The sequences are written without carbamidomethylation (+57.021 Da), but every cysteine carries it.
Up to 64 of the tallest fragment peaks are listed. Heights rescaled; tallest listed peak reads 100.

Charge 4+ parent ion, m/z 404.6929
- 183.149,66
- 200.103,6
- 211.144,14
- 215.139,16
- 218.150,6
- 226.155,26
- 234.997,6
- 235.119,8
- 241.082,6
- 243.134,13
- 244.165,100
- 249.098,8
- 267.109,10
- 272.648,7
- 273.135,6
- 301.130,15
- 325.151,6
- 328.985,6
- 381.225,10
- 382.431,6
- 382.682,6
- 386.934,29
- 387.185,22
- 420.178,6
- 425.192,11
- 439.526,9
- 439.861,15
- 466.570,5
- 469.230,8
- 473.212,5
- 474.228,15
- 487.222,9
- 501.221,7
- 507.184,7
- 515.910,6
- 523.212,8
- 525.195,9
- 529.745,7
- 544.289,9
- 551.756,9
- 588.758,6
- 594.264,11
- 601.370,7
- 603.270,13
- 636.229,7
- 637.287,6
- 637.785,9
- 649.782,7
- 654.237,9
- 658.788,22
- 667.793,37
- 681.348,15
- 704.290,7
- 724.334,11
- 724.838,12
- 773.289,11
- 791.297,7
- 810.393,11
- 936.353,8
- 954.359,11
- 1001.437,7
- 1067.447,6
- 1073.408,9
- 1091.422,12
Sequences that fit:
* APIEEEHEHYHPK, probability 99%
Modified residues: none
Molecular formula: C72H102N20O23
Precursor mass error: -0.1 ppm
Share of listed intensity explained: 47%
Bond coverage: 10 of 12
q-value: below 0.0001
Protein match: NADH-ubiquinone oxidoreductase-like protein (CTHT_0016630, G0S2B3)
Protein positions: 2-14
Taxon: Chaetomium thermophilum
Neutral mass: 1614.742 Da
Interpreted peaks:
  244.165 y2
  381.225 y3
  544.289 y4
  272.648 y4^2+
  681.348 y5
  810.393 y6
  474.228 y7^2+
  603.270 y9^2+
  667.793 y10^2+
  724.334 y11^2+
  386.934 y12^4+
  226.155 y2-H2O
  529.745 y8-H2O^2+
  594.264 y9-H2O^2+
  658.788 y10-H2O^2+
  469.230 PIEE internal
  501.221 IEEE internal
  525.195 EEEH internal
  387.185 y12^4+ isotope
  724.838 y11^2+ isotope

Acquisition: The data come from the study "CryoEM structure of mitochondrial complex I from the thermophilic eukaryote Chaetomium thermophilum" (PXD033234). The sample is from Thermochaetoides thermophila. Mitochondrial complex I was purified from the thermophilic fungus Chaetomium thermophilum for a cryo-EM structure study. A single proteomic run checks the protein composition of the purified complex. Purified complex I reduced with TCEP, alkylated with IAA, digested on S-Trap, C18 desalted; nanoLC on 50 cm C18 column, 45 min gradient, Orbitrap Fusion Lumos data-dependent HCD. Sample details: material: purified mitochondrial complex I. Peptides were produced with trypsin as the protease. Data were collected with HCD fragmentation on Orbitrap Fusion Lumos.